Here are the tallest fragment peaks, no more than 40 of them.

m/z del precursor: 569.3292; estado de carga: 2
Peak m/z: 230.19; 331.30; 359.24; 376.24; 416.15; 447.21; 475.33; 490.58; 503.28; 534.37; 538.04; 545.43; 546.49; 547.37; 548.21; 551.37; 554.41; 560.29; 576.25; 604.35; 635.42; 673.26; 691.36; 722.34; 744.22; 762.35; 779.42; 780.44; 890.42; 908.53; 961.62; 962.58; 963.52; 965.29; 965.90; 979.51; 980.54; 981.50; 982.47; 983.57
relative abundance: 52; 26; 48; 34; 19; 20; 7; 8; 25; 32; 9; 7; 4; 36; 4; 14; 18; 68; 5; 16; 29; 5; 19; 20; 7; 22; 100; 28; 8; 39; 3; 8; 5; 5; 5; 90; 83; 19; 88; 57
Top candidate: [+229.1629]-EGSTSAK[+229.1629], probability 99%
PTMs: a TMT 6/10/11-plex tag on the N-terminus and a TMT 6/10/11-plex tag on K7
Matched intensity: 48%
Cleavages seen: 6 of 6
Neutral mass: 1136.644 Da
Order not fixed by the main ion series: none
Ions assigned: 331.30 (a1); 359.24 (b1); 376.24 (y1); 416.15 (b2); 447.21 (y2); 475.33 (a3); 503.28 (b3); 534.37 (y3); 560.29 (precursor-H2O²⁺); 576.25 (a4); 604.35 (b4); 635.42 (y4); 673.26 (b5-H2O); 691.36 (b5); 722.34 (y5); 762.35 (b6); 779.42 (y6); 780.44 (y6+i)

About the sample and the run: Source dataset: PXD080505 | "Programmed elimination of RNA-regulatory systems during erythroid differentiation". Organisms in this study: Homo sapiens and Mus musculus. The sample: material: sorted blood reticulocytes; method: TMT multiplexed, SPS-MS3 with FAIMS; fraction: BPRP fraction 09. Enzymatic digestion was performed using trypsin. The peptide ions were fragmented by CID. MS2 resolution: low (0.5 m/z tolerance).